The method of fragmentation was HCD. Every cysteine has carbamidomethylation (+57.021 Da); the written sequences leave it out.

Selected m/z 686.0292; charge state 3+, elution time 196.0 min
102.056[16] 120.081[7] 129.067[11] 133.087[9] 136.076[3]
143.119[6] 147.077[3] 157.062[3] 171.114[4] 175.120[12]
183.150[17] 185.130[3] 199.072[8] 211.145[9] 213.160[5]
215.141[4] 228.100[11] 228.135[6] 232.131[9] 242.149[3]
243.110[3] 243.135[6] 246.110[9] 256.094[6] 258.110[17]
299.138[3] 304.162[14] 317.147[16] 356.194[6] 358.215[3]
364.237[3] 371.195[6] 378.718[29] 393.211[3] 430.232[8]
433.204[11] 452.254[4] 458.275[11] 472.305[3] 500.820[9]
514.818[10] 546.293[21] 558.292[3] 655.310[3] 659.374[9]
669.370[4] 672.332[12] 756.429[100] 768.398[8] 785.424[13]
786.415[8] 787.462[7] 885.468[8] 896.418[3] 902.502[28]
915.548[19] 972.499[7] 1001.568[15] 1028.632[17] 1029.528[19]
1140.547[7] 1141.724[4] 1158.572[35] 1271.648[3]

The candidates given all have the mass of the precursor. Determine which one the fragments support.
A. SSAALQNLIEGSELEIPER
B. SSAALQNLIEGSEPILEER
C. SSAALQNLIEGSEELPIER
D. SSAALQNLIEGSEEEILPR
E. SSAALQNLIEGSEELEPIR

SSAALQNLIEGSEPILEER, candidate B. Totals of matched b and y ions: 15 for A, 18 for B, 15 for C, 14 for D and 14 for E.

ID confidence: almost certain, 99%
Fragment ions:
| m/z | ion |
|---|---|
| 102.056 | E immonium |
| 147.077 | a2 |
| 157.062 | b2-18 |
| 175.120 | y1 |
| 183.150 | internal-PI-28 |
| 185.130 | internal-AL |
| 211.145 | internal-PI |
| 215.141 | internal-IE-28 |
| 228.100 | b3-18 |
| 228.135 | internal-NL |
| 242.149 | internal-LQ |
| 243.110 | internal-QN |
| 243.135 | internal-IE |
| 246.110 | b3 |
| 299.138 | b4-18 |
| 304.162 | y2 |
| 317.147 | b4 |
| 356.194 | internal-LQN |
| 378.718 | y6^2 |
| 430.232 | b5 |
| 433.204 | y3 |
| 546.293 | y4 |
| 558.292 | b6 |
| 655.310 | b7-17 |
| 659.374 | y5 |
| 672.332 | b7 |
| 756.429 | y6 |
| 768.398 | b8-17 |
| 785.424 | b8 |
| 885.468 | y7 |
| 972.499 | y8 |
| 1029.528 | y9 |
| 1140.547 | y10-18 |
| 1158.572 | y10 |
| 1271.648 | y11 |